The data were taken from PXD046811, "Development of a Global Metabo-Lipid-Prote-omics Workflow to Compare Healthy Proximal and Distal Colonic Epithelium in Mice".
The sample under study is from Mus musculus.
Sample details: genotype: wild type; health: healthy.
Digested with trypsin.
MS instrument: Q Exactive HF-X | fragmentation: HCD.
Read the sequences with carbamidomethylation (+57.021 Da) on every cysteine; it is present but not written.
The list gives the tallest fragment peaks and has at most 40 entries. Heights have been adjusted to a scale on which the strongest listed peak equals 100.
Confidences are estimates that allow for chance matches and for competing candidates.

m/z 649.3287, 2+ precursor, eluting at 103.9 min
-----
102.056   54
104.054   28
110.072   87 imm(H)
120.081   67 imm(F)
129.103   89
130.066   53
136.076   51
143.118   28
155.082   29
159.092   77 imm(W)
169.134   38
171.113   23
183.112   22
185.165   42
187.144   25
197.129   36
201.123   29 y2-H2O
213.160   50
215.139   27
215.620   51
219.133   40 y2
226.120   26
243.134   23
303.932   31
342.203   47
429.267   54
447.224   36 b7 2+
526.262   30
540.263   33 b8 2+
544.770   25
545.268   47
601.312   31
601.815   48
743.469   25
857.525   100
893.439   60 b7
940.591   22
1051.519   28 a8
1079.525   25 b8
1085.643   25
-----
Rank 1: HGTRFFFWTV
Confidence: 60%